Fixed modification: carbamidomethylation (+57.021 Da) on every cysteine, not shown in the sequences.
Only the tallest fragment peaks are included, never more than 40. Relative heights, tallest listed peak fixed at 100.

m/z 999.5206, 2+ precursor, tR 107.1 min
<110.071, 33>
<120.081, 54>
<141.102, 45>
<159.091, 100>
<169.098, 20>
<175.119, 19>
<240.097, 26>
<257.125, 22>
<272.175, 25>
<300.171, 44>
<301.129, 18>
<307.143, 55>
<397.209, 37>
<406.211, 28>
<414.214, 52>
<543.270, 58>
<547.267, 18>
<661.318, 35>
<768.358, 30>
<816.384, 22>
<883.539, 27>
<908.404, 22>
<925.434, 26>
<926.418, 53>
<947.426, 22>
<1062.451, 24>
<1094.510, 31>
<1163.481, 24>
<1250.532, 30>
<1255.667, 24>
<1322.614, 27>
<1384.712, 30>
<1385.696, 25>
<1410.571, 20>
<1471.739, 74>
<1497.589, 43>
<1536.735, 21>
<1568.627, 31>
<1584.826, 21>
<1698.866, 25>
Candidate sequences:
  IWNLSEN(-nh3)STSGPTQLVLR 0.35
Annotated peaks: 159.091 immonium W, 175.119 y1, 272.175 a2, 300.171 b2, 414.214 b3, 883.539 y8, 1255.667 y12, 1384.712 y13, 1471.739 y14, 1584.826 y15, 1698.866 y16

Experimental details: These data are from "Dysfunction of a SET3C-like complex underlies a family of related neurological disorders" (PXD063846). The sample was sourced from Mus musculus. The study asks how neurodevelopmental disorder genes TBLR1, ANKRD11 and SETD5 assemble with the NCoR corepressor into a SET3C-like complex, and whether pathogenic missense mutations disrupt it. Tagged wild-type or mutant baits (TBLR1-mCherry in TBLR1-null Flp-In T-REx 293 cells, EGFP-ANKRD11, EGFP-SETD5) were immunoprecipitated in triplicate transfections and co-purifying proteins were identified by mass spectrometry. Conditions of this sample: strain: Flp-In T-REx 293; material: cells; genotype: TBLR1 knockout; treatment: bait: wild-type TBLR1-mCherry. Proteins were subjected to digestion with trypsin. Which fragmentation method? HCD.